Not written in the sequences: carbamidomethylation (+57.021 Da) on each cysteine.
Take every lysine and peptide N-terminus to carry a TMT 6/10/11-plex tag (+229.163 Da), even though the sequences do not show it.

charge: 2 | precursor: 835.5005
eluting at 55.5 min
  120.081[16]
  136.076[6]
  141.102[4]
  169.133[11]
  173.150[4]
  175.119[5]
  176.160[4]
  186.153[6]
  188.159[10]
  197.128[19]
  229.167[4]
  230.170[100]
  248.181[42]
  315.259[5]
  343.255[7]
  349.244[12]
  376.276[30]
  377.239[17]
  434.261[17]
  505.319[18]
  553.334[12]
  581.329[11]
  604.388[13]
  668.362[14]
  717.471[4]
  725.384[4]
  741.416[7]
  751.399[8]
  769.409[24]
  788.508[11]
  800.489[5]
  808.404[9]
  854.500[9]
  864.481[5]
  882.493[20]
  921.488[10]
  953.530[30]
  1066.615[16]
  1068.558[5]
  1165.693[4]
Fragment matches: 376.276 y1; 505.319 y2; 604.388 y3; 717.471 y4; 788.508 y5; 377.239 b1; 434.261 b2; 581.329 b3; 668.362 b4; 769.409 b5; 882.493 b6; 953.530 b7; 1066.615 b8; 1165.693 b9; 751.399 b5-H2O; 864.481 b6-H2O; 349.244 a1; 553.334 a3; 741.416 a5; 854.500 a6; 120.081 Imm-F; 230.170 tag ion
Assignment: FGFSTLALVEK
Match confidence: very strong
Also possible: none in contention
Mods: only the fixed ones | Chemical formula: C74[13C]8H130N14[15N]2O20 | Theoretical neutral mass: 1668.9856 Da | Mass error: +0.5 ppm

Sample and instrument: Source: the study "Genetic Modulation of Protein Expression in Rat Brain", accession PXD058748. The material is from Rattus norvegicus. enzyme=trypsin. These are HCD spectra acquired on Orbitrap Fusion.